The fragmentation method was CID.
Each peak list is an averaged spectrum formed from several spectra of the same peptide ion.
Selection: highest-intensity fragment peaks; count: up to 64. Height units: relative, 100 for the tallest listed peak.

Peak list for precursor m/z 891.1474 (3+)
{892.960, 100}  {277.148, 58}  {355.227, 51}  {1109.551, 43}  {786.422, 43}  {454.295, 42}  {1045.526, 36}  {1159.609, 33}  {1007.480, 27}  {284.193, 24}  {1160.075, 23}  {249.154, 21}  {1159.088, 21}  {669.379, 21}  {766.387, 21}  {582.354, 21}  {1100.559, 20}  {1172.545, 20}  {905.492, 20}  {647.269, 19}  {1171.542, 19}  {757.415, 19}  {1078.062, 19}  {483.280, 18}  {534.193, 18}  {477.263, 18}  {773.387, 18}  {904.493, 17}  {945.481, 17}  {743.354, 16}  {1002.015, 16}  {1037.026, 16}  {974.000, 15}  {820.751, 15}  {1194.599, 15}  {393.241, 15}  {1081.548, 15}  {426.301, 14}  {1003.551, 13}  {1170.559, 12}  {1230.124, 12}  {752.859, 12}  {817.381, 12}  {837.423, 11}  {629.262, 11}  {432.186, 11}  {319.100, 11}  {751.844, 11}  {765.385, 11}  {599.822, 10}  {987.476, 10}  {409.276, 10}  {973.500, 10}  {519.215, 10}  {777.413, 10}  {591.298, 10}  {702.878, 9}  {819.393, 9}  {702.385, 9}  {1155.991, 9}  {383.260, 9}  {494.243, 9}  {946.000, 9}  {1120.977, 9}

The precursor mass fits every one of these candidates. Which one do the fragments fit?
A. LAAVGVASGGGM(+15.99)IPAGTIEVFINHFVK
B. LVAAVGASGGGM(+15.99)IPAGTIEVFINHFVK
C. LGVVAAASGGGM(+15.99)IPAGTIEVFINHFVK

Pick B, LVAAVGASGGGM(+15.99)IPAGTIEVFINHFVK. Matched ions (b and y): 15 for A, 20 for B and 13 for C.

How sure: 99%
Fragment matches: 284.193 b3, 319.100 int. GGGM(+15.99), 355.227 b4, 393.241 y3, 426.301 a5, 454.295 b5, 582.354 b7, 669.379 b8, 702.385 y12++, 702.878 y12++ isotope, 757.415 y6, 777.413 y14-H2O++, 786.422 y14++, 904.493 y7, 905.492 y7 isotope, 973.500 y18++, 974.000 y18++ isotope, 987.476 b12, 1002.015 y19++, 1003.551 y8, 1037.026 y20-NH3++, 1045.526 y20++, 1100.559 b13, 1109.551 y22++, 1159.088 y23++, 1194.599 y24++, 1230.124 y25++